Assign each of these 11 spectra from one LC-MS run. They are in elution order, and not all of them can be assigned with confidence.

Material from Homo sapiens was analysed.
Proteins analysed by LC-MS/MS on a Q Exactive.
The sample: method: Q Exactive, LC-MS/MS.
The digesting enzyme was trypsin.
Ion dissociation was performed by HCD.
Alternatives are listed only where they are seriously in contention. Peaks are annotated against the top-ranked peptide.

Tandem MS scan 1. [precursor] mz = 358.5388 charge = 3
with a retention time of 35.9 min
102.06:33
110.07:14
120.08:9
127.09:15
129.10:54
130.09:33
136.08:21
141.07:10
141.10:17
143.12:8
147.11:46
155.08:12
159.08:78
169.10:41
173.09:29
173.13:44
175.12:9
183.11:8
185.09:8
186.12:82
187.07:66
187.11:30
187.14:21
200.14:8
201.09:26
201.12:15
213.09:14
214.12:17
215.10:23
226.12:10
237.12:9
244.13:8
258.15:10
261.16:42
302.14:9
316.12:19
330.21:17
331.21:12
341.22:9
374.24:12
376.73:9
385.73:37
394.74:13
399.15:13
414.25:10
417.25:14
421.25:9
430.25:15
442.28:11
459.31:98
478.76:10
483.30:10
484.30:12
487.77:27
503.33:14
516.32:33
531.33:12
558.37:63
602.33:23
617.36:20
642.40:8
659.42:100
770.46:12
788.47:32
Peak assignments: 147.11 y1 +K, 459.31 y4 +GRV, 558.37 y5 +V, 659.42 y6 +T, 330.21 y6²⁺, 788.47 y7 +E, 394.74 y7²⁺, 430.25 y8²⁺ +A, 487.77 y9²⁺ +D, 215.10 b2 +VD, 129.10 y1-H2O, 130.09 y1-NH3, 442.28 y4-NH3, 770.46 y7-H2O, 385.73 y7-H2O²⁺, 421.25 y8-H2O²⁺, 478.76 y9-H2O²⁺, 187.11 a2, 258.15 a3, 302.14 internal AET, 316.12 internal DAE, 414.25 internal TVGR, 102.06 E immonium
Suggested sequence: VDAETVGRVK
Confidence: high
Alternatives: nothing close
Formula: C45H80N14O16
Calculated mass: 1072.5877 Da
Matched intensity: 46%
Organism: Homo sapiens

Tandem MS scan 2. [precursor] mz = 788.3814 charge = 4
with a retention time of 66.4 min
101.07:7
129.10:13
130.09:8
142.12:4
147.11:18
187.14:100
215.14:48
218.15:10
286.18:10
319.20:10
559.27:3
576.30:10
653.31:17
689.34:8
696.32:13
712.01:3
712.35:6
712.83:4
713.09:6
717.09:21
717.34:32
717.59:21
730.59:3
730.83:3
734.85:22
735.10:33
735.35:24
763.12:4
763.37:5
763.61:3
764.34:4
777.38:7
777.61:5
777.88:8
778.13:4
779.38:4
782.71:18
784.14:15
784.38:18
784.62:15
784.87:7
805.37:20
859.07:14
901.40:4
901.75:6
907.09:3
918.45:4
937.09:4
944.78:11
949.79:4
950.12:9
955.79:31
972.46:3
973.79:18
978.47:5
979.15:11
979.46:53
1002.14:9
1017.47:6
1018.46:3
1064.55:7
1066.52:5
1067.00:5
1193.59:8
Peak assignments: 147.11 y1 +K, 218.15 y2 +A, 319.20 y3 +T, 576.30 y5 +QE, 805.37 y8 +GGD, 979.46 y18²⁺, 653.31 y18³⁺, 696.32 y19³⁺ +E, 955.79 y26³⁺, 717.09 y26⁴⁺, 734.85 y27⁴⁺ +A, 763.12 y28⁴⁺ +I, 215.14 b2 +TI, 286.18 b3 +A, 1064.55 b10, 1193.59 b11 +E, 782.71 b21³⁺, 859.07 b24³⁺ +GGD, 901.75 b25³⁺ +Q, 944.78 b26³⁺ +E, 1002.14 b28³⁺ +TA, 129.10 y1-H2O, 130.09 y1-NH3, 559.27 y5-NH3, 187.14 a2, 101.07 Q immonium, 717.34 y26⁴⁺+i, 717.59 y26⁴⁺+2i, 735.10 y27⁴⁺+i, 735.35 y27⁴⁺+2i, 763.37 y28⁴⁺+i
Suggested sequence: TIAPQNAPRDESRGRSSFYPDGGDQETAK
Confidence: fairly high
Alternatives: nothing close
Formula: C131H204N42O49
Calculated mass: 3149.4762 Da
Matched intensity: 74%
Organism: Homo sapiens

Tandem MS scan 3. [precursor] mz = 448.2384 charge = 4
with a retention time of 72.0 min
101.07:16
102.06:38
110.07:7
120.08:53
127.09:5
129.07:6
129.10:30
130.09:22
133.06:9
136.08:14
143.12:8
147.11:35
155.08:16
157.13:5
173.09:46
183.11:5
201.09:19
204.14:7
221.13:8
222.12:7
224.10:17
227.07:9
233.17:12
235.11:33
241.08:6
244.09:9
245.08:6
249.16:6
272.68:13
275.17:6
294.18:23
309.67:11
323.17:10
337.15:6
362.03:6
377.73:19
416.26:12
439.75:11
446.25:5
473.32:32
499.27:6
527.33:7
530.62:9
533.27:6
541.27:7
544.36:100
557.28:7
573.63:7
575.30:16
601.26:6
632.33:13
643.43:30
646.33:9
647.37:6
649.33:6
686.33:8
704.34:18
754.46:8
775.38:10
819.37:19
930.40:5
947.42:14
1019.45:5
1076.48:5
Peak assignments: 147.11 y1 +K, 473.32 y4 +GRL, 544.36 y5 +A, 272.68 y5²⁺, 643.43 y6 +V, 530.62 y14³⁺, 573.63 y15³⁺ +E, 201.09 b2 +AE, 499.27 b5 +ARA, 646.33 b6 +F, 775.38 b7 +E, 1019.45 b9 +ED, 129.10 y1-H2O, 130.09 y1-NH3, 527.33 y5-NH3, 754.46 y7-NH3, 377.73 y7-NH3²⁺, 173.09 a2, 129.07 internal AG, 227.07 internal ED-H2O, 244.09 internal DQ, 245.08 internal ED, 446.25 internal ARAF, 101.07 Q immonium, 102.06 E immonium, 120.08 F immonium
Suggested sequence: AEARAFEEDQVAGRLK
Confidence: high
Alternatives: nothing close
Formula: C76H124N24O26
Calculated mass: 1788.9119 Da
Matched intensity: 59%
Organism: Homo sapiens

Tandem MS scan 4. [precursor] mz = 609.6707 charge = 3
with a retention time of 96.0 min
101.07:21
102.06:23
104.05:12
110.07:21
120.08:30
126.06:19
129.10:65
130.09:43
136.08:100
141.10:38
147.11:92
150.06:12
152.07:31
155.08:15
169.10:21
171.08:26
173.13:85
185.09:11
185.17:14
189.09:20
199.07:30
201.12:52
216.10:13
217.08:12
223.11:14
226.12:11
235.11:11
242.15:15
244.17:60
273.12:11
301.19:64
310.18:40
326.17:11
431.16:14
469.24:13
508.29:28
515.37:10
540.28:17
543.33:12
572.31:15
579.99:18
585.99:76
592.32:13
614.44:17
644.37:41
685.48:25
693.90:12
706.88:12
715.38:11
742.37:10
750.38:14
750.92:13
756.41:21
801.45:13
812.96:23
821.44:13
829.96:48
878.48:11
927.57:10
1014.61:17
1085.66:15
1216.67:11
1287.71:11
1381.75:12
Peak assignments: 147.11 y1 +K, 515.37 y4 +RIV, 614.44 y5 +V, 685.48 y6 +A, 927.57 y8 +NQ, 1014.61 y9 +S, 1085.66 y10 +A, 543.33 y10²⁺, 1216.67 y11 +M, 1287.71 y12 +A, 644.37 y12²⁺, 693.90 y13²⁺ +V, 750.92 y14²⁺ +N, 801.45 y15²⁺ +T, 829.96 y16²⁺ +G, 878.48 y17²⁺ +P, 585.99 y17³⁺, 169.10 b2 +AP, 226.12 b3 +G, 540.28 b6 +TNV, 742.37 b8 +AM, 129.10 y1-H2O, 130.09 y1-NH3, 821.44 y16-NH3²⁺, 141.10 a2, 273.12 internal GTN, 469.24 internal PGTNV, 101.07 Q immonium, 104.05 M immonium
Suggested sequence: APGTNVAMASNQAVRIVK
Confidence: high
Alternatives: nothing close
Formula: C77H135N25O24S
Calculated mass: 1825.9833 Da
Matched intensity: 44%
Organism: Homo sapiens

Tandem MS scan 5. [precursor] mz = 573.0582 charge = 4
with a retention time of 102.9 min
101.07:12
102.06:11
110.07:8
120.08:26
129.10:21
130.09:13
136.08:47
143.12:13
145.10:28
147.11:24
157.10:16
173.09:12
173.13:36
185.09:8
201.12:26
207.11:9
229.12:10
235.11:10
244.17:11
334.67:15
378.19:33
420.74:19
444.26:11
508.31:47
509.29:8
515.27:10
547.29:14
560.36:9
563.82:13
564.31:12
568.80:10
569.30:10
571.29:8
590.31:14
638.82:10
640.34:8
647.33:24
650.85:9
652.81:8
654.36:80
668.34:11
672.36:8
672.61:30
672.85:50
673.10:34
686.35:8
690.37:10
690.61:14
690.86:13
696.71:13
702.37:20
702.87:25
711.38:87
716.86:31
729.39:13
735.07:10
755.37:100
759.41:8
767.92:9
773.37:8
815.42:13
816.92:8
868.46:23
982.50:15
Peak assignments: 147.11 y1 +K, 560.36 y5, 508.31 y9²⁺, 654.36 y11²⁺ +YE, 711.38 y12²⁺ +N, 767.92 y13²⁺ +I, 702.37 y18³⁺, 185.09 b2 +SP, 569.30 b5 +DRL, 640.34 b6 +A, 755.37 b7 +D, 378.19 b7²⁺, 868.46 b8 +I, 982.50 b9 +N, 129.10 y1-H2O, 130.09 y1-NH3, 563.82 y10-H2O²⁺, 564.31 y10-NH3²⁺, 702.87 y12-NH3²⁺, 759.41 y13-NH3²⁺, 816.92 y14-NH3²⁺, 157.10 a2, 568.80 precursor-NH3⁴⁺, 201.12 internal DI-CO, 229.12 internal DI, 102.06 E immonium, 136.08 Y immonium
Suggested sequence: SPDRLADINYEGRLEAVSRK
Confidence: fairly high
Alternatives: nothing close
Formula: C97H161N31O33
Calculated mass: 2288.1873 Da
Matched intensity: 54%
Organism: Homo sapiens

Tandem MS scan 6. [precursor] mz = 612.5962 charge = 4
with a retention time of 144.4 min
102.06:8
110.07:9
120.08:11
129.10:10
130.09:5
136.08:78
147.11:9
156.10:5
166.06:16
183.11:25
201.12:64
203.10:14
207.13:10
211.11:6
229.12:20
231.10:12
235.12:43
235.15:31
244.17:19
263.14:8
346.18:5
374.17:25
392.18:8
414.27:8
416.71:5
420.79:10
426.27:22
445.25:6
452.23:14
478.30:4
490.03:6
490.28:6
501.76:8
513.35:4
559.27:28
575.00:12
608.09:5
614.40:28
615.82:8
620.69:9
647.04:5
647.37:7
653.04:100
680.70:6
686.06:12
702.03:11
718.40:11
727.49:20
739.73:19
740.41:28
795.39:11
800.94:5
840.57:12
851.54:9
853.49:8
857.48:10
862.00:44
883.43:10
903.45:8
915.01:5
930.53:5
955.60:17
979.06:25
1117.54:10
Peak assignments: 147.11 y1 +K, 244.17 y2 +P, 513.35 y4 +RL, 614.40 y5 +T, 727.49 y6 +I, 840.57 y7 +L, 420.79 y7²⁺, 955.60 y8 +D, 478.30 y8²⁺, 862.00 y15²⁺, 575.00 y15³⁺, 930.53 y16²⁺ +H, 620.69 y16³⁺, 979.06 y17²⁺ +P, 653.04 y17³⁺, 686.06 y18³⁺ +V, 740.41 y19³⁺ +Y, 229.12 b2 +EV, 392.18 b3 +Y, 129.10 y1-H2O, 130.09 y1-NH3, 853.49 y15-NH3²⁺, 211.11 b2-H2O, 374.17 b3-H2O, 795.39 b14-H2O²⁺, 102.06 a1, 201.12 a2, 608.09 precursor-H2O⁴⁺, 203.10 internal TE-CO, 207.13 internal PH-CO, 231.10 internal TE, 235.12 internal PH, 235.15 internal VY-CO, 263.14 internal VY, 110.07 H immonium, 136.08 Y immonium
Suggested sequence: EVYVPHPRNTEAVDLITRLPK
Confidence: high
Alternatives: nothing close
Formula: C110H179N31O32
Calculated mass: 2446.3332 Da
Matched intensity: 72%
Organism: Homo sapiens

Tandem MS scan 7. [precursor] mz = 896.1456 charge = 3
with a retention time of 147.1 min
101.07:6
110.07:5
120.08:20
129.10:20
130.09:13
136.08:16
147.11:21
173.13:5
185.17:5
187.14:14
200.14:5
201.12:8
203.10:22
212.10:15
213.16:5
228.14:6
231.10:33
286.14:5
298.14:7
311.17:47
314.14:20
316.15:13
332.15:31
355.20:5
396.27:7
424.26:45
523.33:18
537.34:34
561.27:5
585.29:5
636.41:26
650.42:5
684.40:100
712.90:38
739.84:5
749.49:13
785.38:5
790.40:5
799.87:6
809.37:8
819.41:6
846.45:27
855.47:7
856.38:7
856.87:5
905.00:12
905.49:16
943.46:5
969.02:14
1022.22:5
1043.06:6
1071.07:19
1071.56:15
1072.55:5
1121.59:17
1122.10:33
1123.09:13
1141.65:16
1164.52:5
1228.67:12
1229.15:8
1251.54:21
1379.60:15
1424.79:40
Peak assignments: 147.11 y1 +K, 1424.79 y13, 712.90 y13²⁺, 855.47 y16²⁺ +DAV, 905.00 y17²⁺ +V, 969.02 y18²⁺ +Q, 1071.07 y20²⁺ +GF, 1121.59 y21²⁺ +T, 1228.67 y23²⁺ +TI, 231.10 b2 +TE, 332.15 b3 +T, 129.10 y1-H2O, 130.09 y1-NH3, 846.45 y16-H2O²⁺, 314.14 b3-H2O, 585.29 b6-H2O, 203.10 a2, 286.14 internal VDA, 101.07 Q immonium, 120.08 F immonium, 1122.10 y21²⁺+i
Suggested sequence: TETITGFQVDAVPAN(deam)GQTPIQRTIK
Confidence: fairly high
Alternatives: nothing close
Formula: C117H192N32O40
Calculated mass: 2685.3974 Da
Matched intensity: 41%
Organism: Homo sapiens

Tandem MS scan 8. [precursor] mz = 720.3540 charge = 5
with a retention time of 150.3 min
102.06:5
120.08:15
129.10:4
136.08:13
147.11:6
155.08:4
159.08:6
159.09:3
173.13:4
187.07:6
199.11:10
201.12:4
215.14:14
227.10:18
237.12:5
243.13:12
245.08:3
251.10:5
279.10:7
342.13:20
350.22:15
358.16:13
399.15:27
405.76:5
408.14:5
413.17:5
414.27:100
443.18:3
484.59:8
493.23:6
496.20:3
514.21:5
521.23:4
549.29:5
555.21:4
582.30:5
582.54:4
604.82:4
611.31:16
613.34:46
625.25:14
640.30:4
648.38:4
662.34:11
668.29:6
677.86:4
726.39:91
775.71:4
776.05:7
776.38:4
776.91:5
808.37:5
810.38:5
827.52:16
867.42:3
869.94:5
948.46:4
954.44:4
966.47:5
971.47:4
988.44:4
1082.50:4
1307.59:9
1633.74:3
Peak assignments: 147.11 y1 +K, 827.52 y7, 414.27 y7²⁺, 613.34 y11²⁺, 677.86 y12²⁺ +E, 726.39 y13²⁺ +P, 484.59 y13³⁺, 776.91 y14²⁺ +T, 869.94 y16²⁺ +DA, 243.13 b2 +IE, 358.16 b3 +D, 521.23 b4 +Y, 668.29 b5 +F, 1633.74 b13, 129.10 y1-H2O, 201.12 y2-NH3, 405.76 y7-NH3²⁺, 604.82 y11-NH3²⁺, 215.14 a2, 493.23 a4, 640.30 a5, 155.08 internal PG, 159.08 internal DA-CO, 187.07 internal DA, 199.11 internal TP, 227.10 internal PE, 245.08 internal ED, 251.10 internal DY-CO, 279.10 internal DY, 342.13 internal PED, 399.15 internal PGED, 408.14 internal EDY, 413.17 internal PEDA, 443.18 internal TPED, 496.20 internal PGEDP, 514.21 internal PEDAT, 555.21 internal EDYF, 625.25 internal PEPGED, 102.06 E immonium, 120.08 F immonium, 136.08 Y immonium
Suggested sequence: IEDYFPEFARYTTPEDATPEPGEDPRVTRAK
Confidence: fairly high
Alternatives: nothing close
Formula: C160H237N41O54
Calculated mass: 3596.7060 Da
Matched intensity: 80%
Organism: Homo sapiens

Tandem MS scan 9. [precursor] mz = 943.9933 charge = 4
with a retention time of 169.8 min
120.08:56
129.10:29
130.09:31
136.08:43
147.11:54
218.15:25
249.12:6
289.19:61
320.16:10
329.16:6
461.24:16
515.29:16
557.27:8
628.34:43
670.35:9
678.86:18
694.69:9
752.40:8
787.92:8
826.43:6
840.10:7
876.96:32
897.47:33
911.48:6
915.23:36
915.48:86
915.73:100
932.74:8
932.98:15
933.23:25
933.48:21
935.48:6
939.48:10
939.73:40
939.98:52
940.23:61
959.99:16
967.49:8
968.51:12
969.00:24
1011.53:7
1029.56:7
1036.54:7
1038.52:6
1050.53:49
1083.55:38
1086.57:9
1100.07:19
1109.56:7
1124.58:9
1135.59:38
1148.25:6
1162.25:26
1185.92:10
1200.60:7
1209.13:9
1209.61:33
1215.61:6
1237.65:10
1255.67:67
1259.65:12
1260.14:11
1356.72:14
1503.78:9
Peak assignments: 147.11 y1 +K, 218.15 y2 +A, 289.19 y3 +A, 461.24 y5 +GD, 1029.56 y10, 515.29 y10²⁺, 1255.67 y12 +PE, 628.34 y12²⁺, 1356.72 y13 +T, 678.86 y13²⁺, 1503.78 y14 +F, 752.40 y14²⁺, 787.92 y15²⁺ +A, 897.47 y25³⁺, 915.23 y34⁴⁺, 329.16 b3 +N(deam)GR, 557.27 b5 +VE, 670.35 b6 +I, 968.51 b9 +IAN, 1083.55 b10 +D, 826.43 b15²⁺, 876.96 b16²⁺ +T, 969.00 b18²⁺ +PS, 1050.53 b19²⁺ +Y, 1100.07 b20²⁺ +V, 1135.59 b21²⁺ +A, 1209.13 b22²⁺ +F, 1259.65 b23²⁺ +T, 840.10 b23³⁺, 915.48 b25³⁺ +PE, 1162.25 b32³⁺, 1185.92 b33³⁺ +A, 1209.61 b34³⁺ +A, 129.10 y1-H2O, 130.09 y1-NH3, 1237.65 y12-H2O, 1109.56 y21-NH3²⁺, 959.99 b18-H2O²⁺, 1200.60 b22-NH3²⁺, 939.48 precursor-H2O⁴⁺, 939.73 precursor-NH3⁴⁺, 249.12 internal FT, 320.16 internal AFT, 120.08 F immonium, 136.08 Y immonium, 939.98 precursor-NH3⁴⁺+i, 940.23 precursor-NH3⁴⁺+2i
Suggested sequence: N(deam)GRVEIIANDQGNRITPSYVAFTPEGERLIGDAAK
Confidence: high
Alternatives: nothing close
Formula: C163H262N48O55
Calculated mass: 3771.9180 Da
Matched intensity: 82%
Organism: Homo sapiens

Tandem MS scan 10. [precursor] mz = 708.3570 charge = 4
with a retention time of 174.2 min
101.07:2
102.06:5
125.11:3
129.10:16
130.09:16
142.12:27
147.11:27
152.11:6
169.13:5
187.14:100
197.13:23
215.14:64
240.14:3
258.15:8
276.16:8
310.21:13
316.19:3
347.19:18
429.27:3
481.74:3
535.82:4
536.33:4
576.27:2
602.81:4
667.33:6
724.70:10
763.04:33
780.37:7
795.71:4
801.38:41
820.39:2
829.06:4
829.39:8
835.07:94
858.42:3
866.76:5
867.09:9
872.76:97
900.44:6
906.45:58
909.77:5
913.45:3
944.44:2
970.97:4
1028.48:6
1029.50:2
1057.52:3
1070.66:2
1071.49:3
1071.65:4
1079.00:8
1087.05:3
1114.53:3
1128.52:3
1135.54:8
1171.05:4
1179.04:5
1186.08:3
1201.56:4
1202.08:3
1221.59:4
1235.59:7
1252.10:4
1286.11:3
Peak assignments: 147.11 y1 +K, 276.16 y2 +E, 347.19 y3 +A, 576.27 y5 +ND, 481.74 y8²⁺ +RMV, 602.81 y10²⁺ +IE, 667.33 y11²⁺ +E, 780.37 y13²⁺ +PE, 1087.05 y18²⁺, 1201.56 y20²⁺ +ND, 801.38 y20³⁺, 1252.10 y21²⁺ +T, 835.07 y21³⁺, 872.76 y22³⁺ +I, 906.45 y23³⁺ +T, 215.14 b2 +IT, 429.27 b4 +IT, 129.10 y1-H2O, 130.09 y1-NH3, 258.15 y2-H2O, 1135.54 y19-H2O²⁺, 197.13 b2-H2O, 310.21 b3-H2O, 187.14 a2, 316.19 internal TIT, 101.07 Q immonium, 102.06 E immonium
Suggested sequence: ITITNDQN(deam)RLTPEEIERMVNDAEK
Confidence: low
Alternatives: ITITNDQ(deam)NRLTPEEIERMVNDAEK [very low]; ITITN(deam)DQNRLTPEEIERMVNDAEK [very low]
Same sequence; the site is what is uncertain.
Organism: Homo sapiens

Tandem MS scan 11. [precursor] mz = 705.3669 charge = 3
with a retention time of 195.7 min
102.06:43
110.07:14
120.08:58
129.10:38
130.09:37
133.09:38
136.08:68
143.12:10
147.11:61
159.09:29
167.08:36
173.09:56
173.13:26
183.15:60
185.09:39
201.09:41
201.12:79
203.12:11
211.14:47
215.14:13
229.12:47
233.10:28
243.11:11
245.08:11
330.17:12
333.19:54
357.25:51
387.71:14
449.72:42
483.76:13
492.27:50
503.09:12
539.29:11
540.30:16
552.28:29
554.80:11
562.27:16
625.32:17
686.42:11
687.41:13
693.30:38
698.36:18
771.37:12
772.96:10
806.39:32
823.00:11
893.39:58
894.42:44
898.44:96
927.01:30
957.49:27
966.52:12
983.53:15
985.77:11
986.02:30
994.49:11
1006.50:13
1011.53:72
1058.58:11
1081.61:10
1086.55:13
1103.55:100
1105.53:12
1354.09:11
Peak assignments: 147.11 y1 +K, 333.19 y2 +W, 562.27 y4 +ND, 693.30 y5 +M, 806.39 y6 +L, 1006.50 y8 +LS, 1103.55 y9 +P, 552.28 y9²⁺, 957.49 y16²⁺, 201.09 b2 +AE, 898.44 b8, 449.72 b8²⁺, 1011.53 b9 +I, 554.80 b10²⁺ +P, 129.10 y1-H2O, 130.09 y1-NH3, 994.49 b9-NH3, 173.09 a2, 983.53 a9, 102.06 E immonium, 159.09 W immonium
Suggested sequence: AENQALRDIPLSLMNDWK
Confidence: high
Alternatives: nothing close
Formula: C92H148N26O29S
Calculated mass: 2113.0626 Da
Matched intensity: 44%
Organism: Homo sapiens